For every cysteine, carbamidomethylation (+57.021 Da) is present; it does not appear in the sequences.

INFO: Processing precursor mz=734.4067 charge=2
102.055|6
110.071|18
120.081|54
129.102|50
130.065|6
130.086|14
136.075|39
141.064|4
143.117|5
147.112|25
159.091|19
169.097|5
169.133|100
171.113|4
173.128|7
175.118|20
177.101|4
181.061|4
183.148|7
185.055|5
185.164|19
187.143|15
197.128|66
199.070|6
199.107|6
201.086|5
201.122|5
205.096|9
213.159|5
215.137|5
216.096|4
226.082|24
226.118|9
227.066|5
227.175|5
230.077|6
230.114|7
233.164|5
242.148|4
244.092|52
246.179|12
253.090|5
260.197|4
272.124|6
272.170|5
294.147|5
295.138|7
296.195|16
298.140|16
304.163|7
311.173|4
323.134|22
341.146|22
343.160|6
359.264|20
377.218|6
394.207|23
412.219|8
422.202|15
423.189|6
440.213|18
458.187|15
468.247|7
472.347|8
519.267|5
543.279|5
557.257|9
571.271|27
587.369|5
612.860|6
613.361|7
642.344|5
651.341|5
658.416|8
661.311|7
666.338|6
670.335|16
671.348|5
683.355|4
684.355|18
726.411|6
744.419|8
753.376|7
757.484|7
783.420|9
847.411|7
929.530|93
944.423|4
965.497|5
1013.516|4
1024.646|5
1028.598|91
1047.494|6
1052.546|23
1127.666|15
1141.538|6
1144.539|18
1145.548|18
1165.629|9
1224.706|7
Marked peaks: 929.53 [y9]; 1028.60 [y10]; 244.09 [b2]; 129.10 [y1-H2O]; 147.11 [y1]; 226.08 [b2-H2O]; 323.13 [b3-H2O]; 341.15 [b3]; 359.26 [y3]; 440.21 [b4]; 296.20 [int. PVV]; 422.20 [b4-H2O]; 1127.67 [y11]; 130.09 [y1-NH3]; 246.18 [y2]; 412.22 [a4]; 472.35 [y4]; 658.42 [y6]; 1224.71 [y12]; 757.48 [y7]; 468.25 [int. PVVGD]; 613.36 [y12^2+ isotope]; 423.19 [b4-NH3]; 102.06 [a1]; 612.86 [y12^2+]; 343.16 [int. GDVA]; 272.12 [int. VGD]; 227.07 [b2-NH3]; 587.37 [y5]; 216.10 [a2]; 311.17 [int. NPV]
Ranking:
  ENPVVGDVADILVK: 99%
PTMs: none
Theoretical neutral mass: 1466.7981 Da
Explained intensity: 42%
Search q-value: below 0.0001
Protein: ARHGEF12 (MEDL_16250, A0A8S3R9B0)
Taxon: Mytilus edulis
Observed mass: 1466.799 Da
Order not shown by the fragments: E1-N2, G6-D7

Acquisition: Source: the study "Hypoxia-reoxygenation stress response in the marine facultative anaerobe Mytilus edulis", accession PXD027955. Derived from Mytilus edulis. The sample: material: digestive gland mitochondria; extract: phosphoprotein enrichment; treatment: normoxic control. Proteins were cut into peptides with trypsin. The experiment used Q Exactive as its mass spectrometer.